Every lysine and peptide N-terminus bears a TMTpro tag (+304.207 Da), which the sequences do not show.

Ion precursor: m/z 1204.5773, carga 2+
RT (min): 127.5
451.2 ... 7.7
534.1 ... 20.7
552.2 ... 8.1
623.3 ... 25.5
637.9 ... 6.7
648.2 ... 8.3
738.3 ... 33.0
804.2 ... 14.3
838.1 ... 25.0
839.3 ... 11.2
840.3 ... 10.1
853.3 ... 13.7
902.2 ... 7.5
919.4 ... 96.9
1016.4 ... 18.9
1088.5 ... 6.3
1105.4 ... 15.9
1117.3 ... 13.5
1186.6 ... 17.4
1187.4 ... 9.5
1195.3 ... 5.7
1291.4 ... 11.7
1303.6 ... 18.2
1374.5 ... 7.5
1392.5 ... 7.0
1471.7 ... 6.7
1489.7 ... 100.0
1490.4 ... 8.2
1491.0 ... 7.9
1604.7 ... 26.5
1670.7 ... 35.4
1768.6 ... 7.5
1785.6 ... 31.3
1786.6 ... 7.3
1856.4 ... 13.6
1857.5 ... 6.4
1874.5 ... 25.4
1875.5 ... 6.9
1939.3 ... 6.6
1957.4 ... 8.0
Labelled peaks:
451.2  y1 +K
552.2  y2 +T
623.3  y3 +A
738.3  y4 +D
853.3  y5 +D
1016.4  y6 +Y
1117.3  y7 +T
1303.6  y8 +W
1489.7  y10 +GE
1604.7  y11 +D
1874.5  y14 +NGV
534.1  b2 +ND
648.2  b3 +N
804.2  b5 +GV
919.4  b6 +D
1105.4  b8 +GE
1291.4  b9 +W
1392.5  b10 +T
1670.7  b12 +YD
1785.6  b13 +D
1856.4  b14 +A
1471.7  y10-H2O
902.2  b6-NH3
1088.5  b8-NH3
1374.5  b10-H2O
1768.6  b13-NH3
1195.3  p-H2O²⁺
1786.6  b13 13C
1857.5  b14 13C
1875.5  y14 13C
Rank 1: NDNGVDGEWTYDDATK
Confidence: 99%
Chemical formula: C91[13C]14H156N22[15N]4O38
Calculated monoisotopic mass: 2407.1425 Da
Precursor error: -1.0 ppm
Intensity explained: 85%
Cleavages seen: 12 of 15
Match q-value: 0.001
Protein match: Immunoglobulin G-binding protein G (spg, P06654)
Order not shown by the fragments: N1-D2, G4-V5, G7-E8

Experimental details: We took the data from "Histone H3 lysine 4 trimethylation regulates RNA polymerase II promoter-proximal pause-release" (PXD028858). Sample organism: Mus musculus. Sample conditions: strain: E14 embryonic stem cells, DPY30-mAID; material: cells; extract: immunoprecipitate; mixed conditions: vehicle (DMSO) 0 h and auxin 8 h; anti-RNA polymerase II and IgG control pull-downs. Digestion protease: trypsin. MS instrument: Orbitrap Fusion Lumos | fragmentation: CID. MS2 resolution: low (0.5 m/z tolerance).